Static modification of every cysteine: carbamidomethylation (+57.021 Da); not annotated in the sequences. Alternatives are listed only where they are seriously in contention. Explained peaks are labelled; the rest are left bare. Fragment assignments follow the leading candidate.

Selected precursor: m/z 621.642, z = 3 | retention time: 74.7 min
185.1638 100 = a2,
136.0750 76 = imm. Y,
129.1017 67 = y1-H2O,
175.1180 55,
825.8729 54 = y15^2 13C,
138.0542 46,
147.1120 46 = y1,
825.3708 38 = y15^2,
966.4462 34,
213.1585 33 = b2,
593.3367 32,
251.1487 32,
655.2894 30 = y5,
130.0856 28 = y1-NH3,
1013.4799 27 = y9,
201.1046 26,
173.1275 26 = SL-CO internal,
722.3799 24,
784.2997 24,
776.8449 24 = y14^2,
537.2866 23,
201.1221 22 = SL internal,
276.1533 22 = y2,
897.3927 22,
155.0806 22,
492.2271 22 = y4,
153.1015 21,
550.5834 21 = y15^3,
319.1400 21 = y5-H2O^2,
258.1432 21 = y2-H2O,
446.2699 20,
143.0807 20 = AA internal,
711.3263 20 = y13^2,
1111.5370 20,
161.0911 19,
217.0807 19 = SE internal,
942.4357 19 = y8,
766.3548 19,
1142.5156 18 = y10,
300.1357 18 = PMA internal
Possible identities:
1. LVPMAAHEASSLYSEEK as its M+1 isotope (probable)
Modifications: none
Formula: C81H128N20O28S
Bond coverage: 10 of 16
Order taken from the database: L1-V2, A5-H7, S10-L12, S14-E15

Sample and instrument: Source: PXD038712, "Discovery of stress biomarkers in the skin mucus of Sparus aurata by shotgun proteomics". The sample derives from Sparus aurata. The sample: material: skin mucus; treatment: hypoxia. The proteins underwent trypsin digestion. The spectra were recorded on Q Exactive.